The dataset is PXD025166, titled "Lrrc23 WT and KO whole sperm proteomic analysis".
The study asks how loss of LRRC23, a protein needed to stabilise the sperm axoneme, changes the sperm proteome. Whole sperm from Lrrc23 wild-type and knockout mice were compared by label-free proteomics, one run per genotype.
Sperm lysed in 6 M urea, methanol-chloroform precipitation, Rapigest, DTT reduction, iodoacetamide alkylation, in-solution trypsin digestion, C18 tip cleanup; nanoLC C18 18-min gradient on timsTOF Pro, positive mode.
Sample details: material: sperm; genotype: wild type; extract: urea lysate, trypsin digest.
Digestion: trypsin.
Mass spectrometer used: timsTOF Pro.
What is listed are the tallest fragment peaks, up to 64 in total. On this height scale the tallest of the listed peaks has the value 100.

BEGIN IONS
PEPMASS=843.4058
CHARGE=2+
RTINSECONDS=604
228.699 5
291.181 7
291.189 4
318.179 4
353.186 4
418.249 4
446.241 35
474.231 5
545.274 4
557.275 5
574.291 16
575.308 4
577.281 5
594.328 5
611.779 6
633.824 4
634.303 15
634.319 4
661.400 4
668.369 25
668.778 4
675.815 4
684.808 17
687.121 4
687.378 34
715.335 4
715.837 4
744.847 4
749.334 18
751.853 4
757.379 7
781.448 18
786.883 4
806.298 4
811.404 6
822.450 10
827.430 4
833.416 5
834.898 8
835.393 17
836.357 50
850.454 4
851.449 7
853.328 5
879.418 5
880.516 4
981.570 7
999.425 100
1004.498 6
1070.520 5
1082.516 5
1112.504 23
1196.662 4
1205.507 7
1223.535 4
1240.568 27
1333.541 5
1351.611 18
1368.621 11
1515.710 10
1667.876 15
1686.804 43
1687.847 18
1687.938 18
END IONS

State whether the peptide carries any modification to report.
The answer is yes: carbamidomethylation on the N-terminus.

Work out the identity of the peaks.
| m/z | ion |
|---|---|
| 577.28 | y_5 |
| 634.30 | y_6 |
| 749.33 | y_7 |
| 836.36 | y_8 |
| 999.43 | y_9 |
| 1112.50 | y_10 |
| 1240.57 | y_11 |
| 1368.62 | y_12 |
| 684.81 | y_12^2 |
| 1515.71 | y_13 |
| 318.18 | b_2 |
| 446.24 | b_3 |
| 574.29 | b_4 |
| 687.38 | b_5 |
| 850.45 | b_6 |
| 1223.54 | y_11-NH3 |
| 611.78 | y_11-H2O^2 |
| 1351.61 | y_12-NH3 |
| 675.82 | y_12-H2O^2 |
| 557.28 | b_4-NH3 |
| 833.42 | b_6-NH3 |
| 418.25 | a_3 |
| 822.45 | a_6 |
| 834.90 | parent-NH3^2 |

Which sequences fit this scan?
(+57.02)-LFQQIYSDGSDEVK [good]

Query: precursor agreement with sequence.
Calculated m/z 843.4045 implies an error of +1.6 ppm.

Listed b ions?
b2, b3, b4, b5 and b6.

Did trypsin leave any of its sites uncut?
Zero missed sites.